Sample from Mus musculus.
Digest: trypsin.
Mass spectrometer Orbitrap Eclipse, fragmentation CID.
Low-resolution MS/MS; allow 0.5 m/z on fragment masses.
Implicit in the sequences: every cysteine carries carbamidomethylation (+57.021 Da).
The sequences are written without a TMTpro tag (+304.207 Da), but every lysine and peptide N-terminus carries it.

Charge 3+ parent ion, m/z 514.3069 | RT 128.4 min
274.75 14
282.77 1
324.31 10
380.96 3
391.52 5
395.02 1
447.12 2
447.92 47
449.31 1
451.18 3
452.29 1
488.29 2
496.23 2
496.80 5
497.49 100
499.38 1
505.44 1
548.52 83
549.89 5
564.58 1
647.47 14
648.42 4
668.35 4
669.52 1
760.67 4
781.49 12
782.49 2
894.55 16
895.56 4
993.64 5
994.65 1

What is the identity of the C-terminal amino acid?
Arginine (R).

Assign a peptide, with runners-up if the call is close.
FTDLLVPYLR [almost certain, 99%]

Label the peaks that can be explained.
y4^2 (274.75), y5^2 (324.31), y6^2 (380.96), b5^2 (447.92), y3 (451.18), b6-H2O^2 (488.29), b6^2 (497.49), y4 (548.52), y5 (647.47), y5 isotope (648.42), b3 (668.35), b3 isotope (669.52), y6 (760.67), b4 (781.49), b4 isotope (782.49), b5 (894.55), b5 isotope (895.56), b6 (993.64), b6 isotope (994.65)

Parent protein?
Interphotoreceptor matrix proteoglycan 1 (Impg1, Q8R1W8), residues 609 to 618.